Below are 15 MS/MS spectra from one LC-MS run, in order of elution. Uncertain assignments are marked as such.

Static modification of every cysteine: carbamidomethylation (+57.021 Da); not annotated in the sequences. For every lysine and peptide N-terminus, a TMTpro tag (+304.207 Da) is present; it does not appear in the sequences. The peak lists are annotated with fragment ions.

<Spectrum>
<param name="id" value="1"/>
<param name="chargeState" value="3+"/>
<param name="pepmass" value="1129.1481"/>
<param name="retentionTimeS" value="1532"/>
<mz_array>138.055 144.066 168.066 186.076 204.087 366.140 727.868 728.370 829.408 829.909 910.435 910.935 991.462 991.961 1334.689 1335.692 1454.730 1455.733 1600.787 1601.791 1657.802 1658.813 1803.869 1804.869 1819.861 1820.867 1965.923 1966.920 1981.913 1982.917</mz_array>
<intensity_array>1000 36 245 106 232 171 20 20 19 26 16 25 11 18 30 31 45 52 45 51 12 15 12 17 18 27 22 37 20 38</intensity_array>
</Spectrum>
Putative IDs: unknown

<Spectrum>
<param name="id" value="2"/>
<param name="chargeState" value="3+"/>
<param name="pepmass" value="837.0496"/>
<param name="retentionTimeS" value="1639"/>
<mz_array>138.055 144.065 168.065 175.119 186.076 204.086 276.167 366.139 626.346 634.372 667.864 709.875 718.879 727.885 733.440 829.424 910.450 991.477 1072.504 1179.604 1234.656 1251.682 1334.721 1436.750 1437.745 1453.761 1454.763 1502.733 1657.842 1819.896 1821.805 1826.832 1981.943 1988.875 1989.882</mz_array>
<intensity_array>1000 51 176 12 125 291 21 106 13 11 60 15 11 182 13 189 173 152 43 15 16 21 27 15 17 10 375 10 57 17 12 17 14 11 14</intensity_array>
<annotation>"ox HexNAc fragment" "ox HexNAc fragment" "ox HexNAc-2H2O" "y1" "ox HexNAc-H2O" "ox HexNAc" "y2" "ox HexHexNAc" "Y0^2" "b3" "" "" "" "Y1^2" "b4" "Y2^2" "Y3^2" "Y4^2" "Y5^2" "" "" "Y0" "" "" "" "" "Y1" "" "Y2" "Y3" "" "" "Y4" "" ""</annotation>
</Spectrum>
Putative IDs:
- SELVN[+1257.4494]ETR - highly likely
Calculated monoisotopic mass: 2508.1285 Da | Source protein: Sushi domain-containing protein 2 (SUSD2, Q9UGT4) | Order not fixed by the main ion series: S1-L3, N5-E6

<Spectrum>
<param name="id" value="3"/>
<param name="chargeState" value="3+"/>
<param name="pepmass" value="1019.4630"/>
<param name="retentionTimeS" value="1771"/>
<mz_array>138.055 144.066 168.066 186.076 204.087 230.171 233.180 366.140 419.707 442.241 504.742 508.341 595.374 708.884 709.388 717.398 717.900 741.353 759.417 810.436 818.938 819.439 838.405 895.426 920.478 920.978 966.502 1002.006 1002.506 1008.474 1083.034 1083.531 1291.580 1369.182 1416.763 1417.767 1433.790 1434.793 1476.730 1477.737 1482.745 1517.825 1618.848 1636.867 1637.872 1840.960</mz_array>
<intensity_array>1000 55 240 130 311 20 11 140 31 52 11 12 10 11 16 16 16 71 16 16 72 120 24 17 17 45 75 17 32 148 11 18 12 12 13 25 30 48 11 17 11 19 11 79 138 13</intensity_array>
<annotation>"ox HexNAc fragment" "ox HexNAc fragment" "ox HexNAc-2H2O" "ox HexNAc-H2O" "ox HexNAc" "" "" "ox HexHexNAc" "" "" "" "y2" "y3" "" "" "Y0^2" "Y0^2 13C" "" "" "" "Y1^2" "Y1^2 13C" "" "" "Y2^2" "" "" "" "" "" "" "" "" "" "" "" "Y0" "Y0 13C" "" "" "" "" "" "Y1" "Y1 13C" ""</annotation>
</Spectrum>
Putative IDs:
- EN[+1622.5816]GSFSGK - highly likely
Calculated monoisotopic mass: 3055.3624 Da | Source protein: Target of Nesh-SH3 (ABI3BP, Q7Z7G0) | Order not fixed by the main ion series: E1-F5, G7-K8

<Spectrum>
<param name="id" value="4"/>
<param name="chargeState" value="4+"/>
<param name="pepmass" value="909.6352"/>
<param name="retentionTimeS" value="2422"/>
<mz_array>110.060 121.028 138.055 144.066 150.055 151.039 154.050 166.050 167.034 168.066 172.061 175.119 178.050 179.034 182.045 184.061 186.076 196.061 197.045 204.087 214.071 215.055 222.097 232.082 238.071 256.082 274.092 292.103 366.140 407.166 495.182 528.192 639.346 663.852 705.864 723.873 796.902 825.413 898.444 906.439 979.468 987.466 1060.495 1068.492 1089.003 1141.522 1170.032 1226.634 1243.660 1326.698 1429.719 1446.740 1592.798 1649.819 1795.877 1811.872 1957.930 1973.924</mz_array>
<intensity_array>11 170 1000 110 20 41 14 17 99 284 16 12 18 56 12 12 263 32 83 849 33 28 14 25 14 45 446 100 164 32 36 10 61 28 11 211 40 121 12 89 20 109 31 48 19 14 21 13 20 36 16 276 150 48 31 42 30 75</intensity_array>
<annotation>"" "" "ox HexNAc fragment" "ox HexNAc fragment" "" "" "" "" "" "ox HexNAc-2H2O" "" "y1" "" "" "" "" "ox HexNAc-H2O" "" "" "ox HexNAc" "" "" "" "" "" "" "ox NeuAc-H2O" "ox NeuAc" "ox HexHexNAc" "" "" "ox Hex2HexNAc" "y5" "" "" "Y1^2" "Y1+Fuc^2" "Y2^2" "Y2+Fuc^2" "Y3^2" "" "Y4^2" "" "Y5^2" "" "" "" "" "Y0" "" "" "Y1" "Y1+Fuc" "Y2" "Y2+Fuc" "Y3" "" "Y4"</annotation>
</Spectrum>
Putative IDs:
- AN[+2391.8569]DTSYIR - highly likely
Calculated monoisotopic mass: 3634.5098 Da | Source protein: Mimecan (OGN, P20774) | Order not fixed by the main ion series: A1-D3, T4-I7

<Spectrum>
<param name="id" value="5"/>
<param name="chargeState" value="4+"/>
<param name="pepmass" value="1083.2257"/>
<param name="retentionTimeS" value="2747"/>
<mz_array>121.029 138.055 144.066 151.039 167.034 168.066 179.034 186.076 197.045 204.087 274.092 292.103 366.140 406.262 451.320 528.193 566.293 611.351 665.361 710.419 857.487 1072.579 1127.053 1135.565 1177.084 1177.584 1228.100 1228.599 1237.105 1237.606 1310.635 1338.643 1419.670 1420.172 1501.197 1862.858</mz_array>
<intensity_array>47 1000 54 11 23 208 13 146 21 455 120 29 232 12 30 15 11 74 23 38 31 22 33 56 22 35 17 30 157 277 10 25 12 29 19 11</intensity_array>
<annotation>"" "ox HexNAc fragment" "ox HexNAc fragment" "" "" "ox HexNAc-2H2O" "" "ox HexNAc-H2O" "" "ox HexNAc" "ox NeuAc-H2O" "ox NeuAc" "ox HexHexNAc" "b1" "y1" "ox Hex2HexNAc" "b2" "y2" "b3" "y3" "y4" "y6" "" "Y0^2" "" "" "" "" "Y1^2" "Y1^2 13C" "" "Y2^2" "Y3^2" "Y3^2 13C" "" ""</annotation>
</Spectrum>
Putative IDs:
- TCVSNCTASQFVCK, glycosylated (about 2060 Da of glycan, composition uncertain) - highly likely

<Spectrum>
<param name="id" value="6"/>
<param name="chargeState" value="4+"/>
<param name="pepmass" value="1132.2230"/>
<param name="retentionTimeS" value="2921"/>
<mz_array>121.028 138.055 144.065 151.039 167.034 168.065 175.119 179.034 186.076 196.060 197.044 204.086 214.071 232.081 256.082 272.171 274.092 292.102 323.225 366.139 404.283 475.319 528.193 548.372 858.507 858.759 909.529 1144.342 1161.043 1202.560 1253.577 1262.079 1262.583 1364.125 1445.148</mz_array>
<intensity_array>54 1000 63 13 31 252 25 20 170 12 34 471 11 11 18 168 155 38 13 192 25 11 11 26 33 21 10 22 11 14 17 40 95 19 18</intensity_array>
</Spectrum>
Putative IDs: no confident match

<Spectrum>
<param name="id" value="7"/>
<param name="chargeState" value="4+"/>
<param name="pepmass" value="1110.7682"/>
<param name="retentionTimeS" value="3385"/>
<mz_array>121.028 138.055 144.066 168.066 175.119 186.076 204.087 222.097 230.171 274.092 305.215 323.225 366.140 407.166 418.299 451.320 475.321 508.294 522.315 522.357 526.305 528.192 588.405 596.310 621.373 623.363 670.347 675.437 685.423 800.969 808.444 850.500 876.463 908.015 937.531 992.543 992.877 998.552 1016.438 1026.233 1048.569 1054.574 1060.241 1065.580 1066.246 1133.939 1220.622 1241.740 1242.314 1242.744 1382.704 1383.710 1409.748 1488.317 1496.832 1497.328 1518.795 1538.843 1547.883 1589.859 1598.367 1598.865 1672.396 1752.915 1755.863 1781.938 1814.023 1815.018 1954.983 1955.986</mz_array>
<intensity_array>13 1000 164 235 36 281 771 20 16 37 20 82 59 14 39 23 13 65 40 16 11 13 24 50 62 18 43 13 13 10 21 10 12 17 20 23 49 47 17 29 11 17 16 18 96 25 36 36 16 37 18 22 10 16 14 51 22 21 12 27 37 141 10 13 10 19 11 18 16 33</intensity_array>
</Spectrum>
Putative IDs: none found

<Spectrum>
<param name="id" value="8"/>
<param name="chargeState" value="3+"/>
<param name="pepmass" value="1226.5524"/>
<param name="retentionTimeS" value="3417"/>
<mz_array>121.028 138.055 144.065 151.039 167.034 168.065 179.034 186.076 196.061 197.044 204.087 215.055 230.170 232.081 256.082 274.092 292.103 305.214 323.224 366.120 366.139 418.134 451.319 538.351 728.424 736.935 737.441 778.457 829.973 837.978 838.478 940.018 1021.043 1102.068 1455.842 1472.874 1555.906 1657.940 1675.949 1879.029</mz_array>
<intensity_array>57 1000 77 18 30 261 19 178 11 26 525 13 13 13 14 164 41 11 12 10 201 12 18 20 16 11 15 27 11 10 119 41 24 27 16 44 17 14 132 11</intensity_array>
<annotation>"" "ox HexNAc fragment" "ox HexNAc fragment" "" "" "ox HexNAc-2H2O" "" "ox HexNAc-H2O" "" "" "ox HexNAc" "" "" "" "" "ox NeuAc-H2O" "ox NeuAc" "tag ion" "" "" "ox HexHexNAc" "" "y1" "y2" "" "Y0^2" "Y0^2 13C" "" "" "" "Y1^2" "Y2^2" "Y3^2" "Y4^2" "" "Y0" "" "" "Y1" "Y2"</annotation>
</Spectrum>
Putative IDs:
- GVNFN[+2204.7724]VSK - highly likely
Calculated monoisotopic mass: 3676.6369 Da | Source protein: Plasma kallikrein (KLKB1, P03952) | Order not fixed by the main ion series: G1-V6

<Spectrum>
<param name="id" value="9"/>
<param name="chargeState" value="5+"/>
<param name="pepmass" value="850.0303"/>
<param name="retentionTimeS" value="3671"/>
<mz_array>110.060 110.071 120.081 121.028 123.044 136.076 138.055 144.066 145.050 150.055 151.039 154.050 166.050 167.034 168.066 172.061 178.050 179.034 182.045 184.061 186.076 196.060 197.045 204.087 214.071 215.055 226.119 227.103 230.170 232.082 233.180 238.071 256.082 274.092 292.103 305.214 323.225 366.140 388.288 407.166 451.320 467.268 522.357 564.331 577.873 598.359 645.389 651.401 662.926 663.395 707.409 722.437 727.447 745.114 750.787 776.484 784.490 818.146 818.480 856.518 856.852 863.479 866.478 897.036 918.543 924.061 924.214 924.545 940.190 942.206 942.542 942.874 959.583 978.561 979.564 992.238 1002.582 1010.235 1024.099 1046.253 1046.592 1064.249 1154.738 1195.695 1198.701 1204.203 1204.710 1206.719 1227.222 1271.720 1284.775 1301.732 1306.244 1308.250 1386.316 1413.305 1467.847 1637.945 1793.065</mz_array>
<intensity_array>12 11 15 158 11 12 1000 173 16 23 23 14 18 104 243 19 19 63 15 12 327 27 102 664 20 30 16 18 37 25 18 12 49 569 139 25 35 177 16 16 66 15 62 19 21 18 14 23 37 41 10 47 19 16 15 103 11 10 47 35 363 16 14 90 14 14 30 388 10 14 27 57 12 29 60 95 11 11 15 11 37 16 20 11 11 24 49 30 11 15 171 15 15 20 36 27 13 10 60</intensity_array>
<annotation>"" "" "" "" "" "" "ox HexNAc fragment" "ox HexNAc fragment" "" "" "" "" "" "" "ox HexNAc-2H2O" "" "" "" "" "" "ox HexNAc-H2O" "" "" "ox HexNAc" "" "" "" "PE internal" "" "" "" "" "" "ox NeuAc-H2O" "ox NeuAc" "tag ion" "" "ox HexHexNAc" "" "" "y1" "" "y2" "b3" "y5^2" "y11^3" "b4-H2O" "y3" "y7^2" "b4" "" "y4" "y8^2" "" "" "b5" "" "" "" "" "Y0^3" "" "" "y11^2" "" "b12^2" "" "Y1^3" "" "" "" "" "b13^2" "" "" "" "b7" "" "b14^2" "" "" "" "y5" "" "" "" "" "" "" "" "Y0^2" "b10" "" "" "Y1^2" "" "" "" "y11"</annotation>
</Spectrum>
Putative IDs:
- SATVIPEIEGIKAEAK with O-linked sugar of composition HexNAc3Hex3NeuAc2 (+1677.587 Da) (unlocalised) - highly likely

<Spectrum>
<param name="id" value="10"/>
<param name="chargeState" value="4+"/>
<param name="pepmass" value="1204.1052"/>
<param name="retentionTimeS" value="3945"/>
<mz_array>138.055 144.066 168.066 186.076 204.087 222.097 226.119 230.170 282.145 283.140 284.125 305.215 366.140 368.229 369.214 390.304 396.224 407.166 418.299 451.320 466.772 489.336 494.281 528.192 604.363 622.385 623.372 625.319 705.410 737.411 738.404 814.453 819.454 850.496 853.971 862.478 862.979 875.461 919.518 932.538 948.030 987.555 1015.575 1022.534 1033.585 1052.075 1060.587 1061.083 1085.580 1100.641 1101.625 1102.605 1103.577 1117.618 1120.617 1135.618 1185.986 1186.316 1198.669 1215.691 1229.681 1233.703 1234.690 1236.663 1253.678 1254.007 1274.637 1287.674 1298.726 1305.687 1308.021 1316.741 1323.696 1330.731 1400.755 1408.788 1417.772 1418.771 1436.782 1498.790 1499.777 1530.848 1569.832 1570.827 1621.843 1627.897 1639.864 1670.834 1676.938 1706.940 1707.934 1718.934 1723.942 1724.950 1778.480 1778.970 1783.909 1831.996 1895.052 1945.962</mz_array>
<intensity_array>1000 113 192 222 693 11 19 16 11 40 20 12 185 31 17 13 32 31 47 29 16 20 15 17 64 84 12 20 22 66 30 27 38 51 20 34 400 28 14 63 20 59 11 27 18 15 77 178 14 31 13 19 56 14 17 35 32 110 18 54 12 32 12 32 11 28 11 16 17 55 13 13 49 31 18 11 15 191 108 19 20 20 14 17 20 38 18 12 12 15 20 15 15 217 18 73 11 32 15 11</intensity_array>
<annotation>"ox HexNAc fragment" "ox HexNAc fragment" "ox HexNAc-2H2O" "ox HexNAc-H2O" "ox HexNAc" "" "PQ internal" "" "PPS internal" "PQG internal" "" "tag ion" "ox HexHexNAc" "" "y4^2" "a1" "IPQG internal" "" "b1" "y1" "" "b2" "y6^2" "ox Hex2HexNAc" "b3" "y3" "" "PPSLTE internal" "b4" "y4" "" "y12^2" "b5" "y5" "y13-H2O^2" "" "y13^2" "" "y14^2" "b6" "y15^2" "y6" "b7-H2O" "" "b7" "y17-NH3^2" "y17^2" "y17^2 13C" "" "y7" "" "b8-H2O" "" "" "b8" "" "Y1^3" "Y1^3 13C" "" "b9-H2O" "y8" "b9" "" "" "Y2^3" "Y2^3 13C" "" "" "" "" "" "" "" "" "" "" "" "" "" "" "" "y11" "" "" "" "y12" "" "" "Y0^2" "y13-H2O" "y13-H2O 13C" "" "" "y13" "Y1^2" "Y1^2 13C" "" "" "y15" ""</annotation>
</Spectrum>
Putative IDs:
- IADTN[+1460.5288]ITSIPQGLPPSLTELHLDGNK - highly likely
Calculated monoisotopic mass: 4812.3823 Da | Source protein: Decorin (DCN, P07585) | Order not fixed by the main ion series: P10-Q11, S16-T18, G24-N25

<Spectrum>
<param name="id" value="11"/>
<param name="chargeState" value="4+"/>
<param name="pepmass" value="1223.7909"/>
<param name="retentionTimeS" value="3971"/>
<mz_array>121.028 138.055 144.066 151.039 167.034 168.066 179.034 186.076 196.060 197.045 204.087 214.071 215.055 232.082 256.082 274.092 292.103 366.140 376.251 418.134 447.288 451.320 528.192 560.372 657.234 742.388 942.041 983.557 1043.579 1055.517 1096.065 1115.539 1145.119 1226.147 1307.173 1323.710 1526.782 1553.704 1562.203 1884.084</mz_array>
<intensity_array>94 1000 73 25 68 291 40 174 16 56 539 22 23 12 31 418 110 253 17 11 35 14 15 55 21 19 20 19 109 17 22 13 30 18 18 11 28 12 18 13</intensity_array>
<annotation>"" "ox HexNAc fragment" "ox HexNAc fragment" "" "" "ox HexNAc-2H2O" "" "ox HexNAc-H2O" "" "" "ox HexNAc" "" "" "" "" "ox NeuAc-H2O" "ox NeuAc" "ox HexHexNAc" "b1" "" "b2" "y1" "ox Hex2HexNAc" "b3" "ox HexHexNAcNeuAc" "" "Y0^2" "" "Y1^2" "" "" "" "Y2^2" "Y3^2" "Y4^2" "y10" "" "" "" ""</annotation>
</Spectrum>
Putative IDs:
- AAIPSALDTNSSK plus an N-glycan near 3009 Da; its composition is open - highly likely

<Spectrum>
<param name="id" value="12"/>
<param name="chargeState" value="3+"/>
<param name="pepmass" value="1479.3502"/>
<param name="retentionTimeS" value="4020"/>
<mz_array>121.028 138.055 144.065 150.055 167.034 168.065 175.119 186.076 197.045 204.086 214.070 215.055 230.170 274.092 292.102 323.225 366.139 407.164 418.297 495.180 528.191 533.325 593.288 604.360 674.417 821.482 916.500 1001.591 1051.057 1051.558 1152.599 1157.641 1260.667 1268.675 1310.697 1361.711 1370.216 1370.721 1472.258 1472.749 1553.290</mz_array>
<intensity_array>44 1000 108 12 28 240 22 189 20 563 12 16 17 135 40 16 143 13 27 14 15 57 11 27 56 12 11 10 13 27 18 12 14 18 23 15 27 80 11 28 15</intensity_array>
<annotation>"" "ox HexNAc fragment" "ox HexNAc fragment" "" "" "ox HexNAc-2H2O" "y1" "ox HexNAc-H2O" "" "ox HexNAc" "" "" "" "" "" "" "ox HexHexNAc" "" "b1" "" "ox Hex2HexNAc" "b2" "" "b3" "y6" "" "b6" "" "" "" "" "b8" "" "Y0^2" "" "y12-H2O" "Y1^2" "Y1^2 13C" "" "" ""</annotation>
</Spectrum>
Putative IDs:
- LDAPTNLQFVNETDSTVLVR carrying about 1899 Da of N-glycan of unsettled composition, taking the precursor as the M+1 isotope peak - highly likely

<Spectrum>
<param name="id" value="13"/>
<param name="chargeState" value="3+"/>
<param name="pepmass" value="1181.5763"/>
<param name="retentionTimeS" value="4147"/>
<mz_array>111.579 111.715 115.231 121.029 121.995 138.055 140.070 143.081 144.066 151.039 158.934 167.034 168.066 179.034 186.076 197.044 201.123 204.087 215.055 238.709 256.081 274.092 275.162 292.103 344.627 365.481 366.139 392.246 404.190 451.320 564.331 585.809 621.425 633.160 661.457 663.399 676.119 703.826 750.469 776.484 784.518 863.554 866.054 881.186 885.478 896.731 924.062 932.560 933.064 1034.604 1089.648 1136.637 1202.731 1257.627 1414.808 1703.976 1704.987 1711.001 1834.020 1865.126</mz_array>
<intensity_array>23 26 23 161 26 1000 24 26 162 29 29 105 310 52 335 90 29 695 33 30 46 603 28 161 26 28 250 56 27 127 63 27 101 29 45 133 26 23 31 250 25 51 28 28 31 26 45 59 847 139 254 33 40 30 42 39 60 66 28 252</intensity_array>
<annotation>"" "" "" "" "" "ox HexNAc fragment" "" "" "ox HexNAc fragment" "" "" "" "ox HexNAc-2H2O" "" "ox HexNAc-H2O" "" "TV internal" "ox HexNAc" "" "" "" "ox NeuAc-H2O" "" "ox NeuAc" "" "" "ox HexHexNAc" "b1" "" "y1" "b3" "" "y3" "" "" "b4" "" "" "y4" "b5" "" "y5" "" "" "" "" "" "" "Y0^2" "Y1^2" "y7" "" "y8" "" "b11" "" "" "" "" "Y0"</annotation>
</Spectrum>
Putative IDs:
- SATVIPEIEGIK + O-linked sugar of composition HexNAc3Hex3NeuAc2 (+1677.587 Da) (site open) - highly likely

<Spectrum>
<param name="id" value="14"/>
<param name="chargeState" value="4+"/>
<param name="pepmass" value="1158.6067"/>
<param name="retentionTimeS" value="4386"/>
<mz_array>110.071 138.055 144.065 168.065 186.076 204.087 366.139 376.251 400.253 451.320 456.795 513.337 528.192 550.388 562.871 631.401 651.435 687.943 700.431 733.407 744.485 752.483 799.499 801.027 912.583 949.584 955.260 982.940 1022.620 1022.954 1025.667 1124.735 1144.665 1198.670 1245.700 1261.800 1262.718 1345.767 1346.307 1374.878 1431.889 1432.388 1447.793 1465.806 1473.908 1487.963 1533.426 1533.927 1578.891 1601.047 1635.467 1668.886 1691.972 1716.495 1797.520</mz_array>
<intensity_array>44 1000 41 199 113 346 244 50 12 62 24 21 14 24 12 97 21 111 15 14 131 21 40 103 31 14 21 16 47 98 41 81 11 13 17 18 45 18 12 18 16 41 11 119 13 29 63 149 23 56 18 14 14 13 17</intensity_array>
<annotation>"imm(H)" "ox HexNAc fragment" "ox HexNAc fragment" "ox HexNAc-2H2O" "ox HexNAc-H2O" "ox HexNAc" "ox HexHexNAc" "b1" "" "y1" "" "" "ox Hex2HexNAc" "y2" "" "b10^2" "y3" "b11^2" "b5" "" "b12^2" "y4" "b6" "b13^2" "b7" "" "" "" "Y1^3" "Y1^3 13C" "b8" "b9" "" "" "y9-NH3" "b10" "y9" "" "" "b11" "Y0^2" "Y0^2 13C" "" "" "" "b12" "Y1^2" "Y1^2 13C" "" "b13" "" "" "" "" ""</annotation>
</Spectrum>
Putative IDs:
- APLGGVILVHLIIPGLNETTVK, glycosylated (about 1769 Da of glycan, composition uncertain) - highly likely

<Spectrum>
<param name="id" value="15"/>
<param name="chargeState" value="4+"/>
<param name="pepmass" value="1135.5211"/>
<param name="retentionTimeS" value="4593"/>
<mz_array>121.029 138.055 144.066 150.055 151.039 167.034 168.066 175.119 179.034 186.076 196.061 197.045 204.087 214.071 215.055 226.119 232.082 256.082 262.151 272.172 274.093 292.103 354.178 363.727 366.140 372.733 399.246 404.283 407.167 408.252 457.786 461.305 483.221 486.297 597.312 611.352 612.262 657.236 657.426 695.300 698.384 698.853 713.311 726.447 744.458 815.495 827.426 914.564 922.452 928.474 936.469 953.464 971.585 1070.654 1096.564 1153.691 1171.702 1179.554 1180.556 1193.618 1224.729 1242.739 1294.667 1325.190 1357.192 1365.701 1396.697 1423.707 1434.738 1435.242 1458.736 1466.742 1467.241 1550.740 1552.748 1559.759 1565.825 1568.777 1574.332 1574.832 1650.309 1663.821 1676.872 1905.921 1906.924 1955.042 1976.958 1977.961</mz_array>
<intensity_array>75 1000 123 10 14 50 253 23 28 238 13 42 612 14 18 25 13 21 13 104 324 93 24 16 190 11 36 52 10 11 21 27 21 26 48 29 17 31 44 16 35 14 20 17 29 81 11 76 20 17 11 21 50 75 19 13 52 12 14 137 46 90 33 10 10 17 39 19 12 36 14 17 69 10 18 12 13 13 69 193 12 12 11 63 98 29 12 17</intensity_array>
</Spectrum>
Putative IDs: unassigned

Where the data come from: In terms of species, the sample is from Homo sapiens. Guanidine HCl extracts of valve leaflets; reduction, alkylation, trypsin/LysC digestion, C18 cleanup, TMTpro 16plex labelling, HILIC-Z glycopeptide enrichment into 16 fractions; nanoLC C18 on Orbitrap Ascend with HCD-alt-EThcD. The sample: material: aortic valve leaflet; extract: guanidine HCl extract, glycopeptide enriched (HILIC-Z); multiplexed groups: control valve, noncalcified and calcified regions of diseased valve, pooled reference. Proteins were cut into peptides with trypsin. Fragmentation: HCD; instrument: Orbitrap Ascend.